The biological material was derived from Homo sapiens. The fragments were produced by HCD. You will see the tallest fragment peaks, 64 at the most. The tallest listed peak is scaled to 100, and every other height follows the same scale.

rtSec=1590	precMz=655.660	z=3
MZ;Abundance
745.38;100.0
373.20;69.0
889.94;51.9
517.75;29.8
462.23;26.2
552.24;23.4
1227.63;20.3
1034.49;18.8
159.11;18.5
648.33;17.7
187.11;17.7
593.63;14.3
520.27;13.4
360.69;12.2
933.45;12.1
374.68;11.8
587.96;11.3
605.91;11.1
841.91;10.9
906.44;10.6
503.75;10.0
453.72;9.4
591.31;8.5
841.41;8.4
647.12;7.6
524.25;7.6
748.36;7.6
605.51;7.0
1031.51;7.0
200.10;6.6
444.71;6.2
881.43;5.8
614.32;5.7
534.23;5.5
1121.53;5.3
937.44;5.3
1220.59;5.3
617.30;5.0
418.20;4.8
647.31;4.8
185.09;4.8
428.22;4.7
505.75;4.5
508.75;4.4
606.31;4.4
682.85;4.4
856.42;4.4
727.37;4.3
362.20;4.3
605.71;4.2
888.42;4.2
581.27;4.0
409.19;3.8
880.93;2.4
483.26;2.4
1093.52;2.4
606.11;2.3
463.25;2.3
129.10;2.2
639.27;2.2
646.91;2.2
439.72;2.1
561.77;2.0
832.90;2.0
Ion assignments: 362.20 is y4, 463.25 is y5 +T, 520.27 is y6 +G, 591.31 is y7 +A, 648.33 is y8 +G, 745.38 is y9 +P, 373.20 is y9++, 1031.51 is y12 +SAQ, 1227.63 is y14 +PV, 614.32 is y14++, 682.85 is y15++ +H, 841.41 is y18++ +SET, 889.94 is y19++ +P, 593.63 is y19+++, 933.45 is y20++ +S, 187.11 is b2 +VS, 418.20 is b8++, 1220.59 is b12, 129.10 is y1-H2O, 727.37 is y9-H2O, 856.42 is y10-NH3, 428.22 is y10-H2O++, 832.90 is y18-NH3++, 880.93 is y19-H2O++, 881.43 is y19-NH3++, 409.19 is b8-H2O++, 159.11 is a2, 185.09 is internal SP, 200.10 is internal AQ, 552.24 is internal PSETH, 841.91 is y18++ isotope
Ranking:
1. VSPSETHPVSAQPGAGTGSAK (prob. 99%)
Modifications: none | Molecular formula: C82H133N25O31 | Theoretical neutral mass: 1963.9599 Da | Explained intensity: 64% | Protein match: Rab11 family-interacting protein 1 (RAB11FIP1, Q6WKZ4) | Protein positions: 1153-1173 | Taxon: Homo sapiens | Order taken from the database: S4-T6, S10-Q12, G18-K21